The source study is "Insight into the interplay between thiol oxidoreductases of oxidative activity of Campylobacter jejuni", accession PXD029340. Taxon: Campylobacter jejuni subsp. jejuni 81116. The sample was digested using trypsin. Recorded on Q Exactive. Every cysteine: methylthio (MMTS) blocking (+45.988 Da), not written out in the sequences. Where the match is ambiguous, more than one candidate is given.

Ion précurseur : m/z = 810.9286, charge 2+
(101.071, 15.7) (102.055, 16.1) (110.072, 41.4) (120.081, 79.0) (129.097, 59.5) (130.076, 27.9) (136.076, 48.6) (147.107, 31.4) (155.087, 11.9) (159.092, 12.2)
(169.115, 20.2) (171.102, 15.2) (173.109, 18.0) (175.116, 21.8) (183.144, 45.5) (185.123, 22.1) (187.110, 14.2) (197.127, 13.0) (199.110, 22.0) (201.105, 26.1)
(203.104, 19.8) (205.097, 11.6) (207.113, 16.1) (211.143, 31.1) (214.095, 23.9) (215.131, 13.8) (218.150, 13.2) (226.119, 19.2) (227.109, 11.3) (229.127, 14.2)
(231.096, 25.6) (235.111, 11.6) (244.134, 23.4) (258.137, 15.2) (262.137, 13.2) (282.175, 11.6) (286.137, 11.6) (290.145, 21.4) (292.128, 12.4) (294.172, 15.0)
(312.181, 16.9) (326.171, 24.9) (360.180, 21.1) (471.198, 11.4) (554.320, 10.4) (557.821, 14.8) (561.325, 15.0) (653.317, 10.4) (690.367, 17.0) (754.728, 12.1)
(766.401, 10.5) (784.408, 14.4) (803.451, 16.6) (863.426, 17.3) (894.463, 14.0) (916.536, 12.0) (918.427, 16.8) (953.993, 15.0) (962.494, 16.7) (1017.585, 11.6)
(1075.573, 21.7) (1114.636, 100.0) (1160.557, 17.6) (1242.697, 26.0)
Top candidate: GSSFGAPTLLETELAK
Confidence: confident, 99%
Modified residues: none
Molecular formula: C72H117N17O25
Cleavages seen: 8 of 15
Protein: Glutamate-1-semialdehyde 2,1-aminomutase (hemL, A8FLR2)
Species: Campylobacter jejuni
Residues whose order the peaks leave open: G1-F4, G5-A6, T12-L14, A15-K16
Marked peaks:
- y10, 1114.636
- F immonium, 120.081
- y12, 1242.697
- int GAP, 226.119
- y6, 690.367
- y7, 803.451
- E immonium, 102.055
- y5, 561.325
- y10++, 557.821
- y2, 218.150
- int SFG, 292.128
- y8, 916.536
- y9, 1017.585
- int PTLLE, 554.320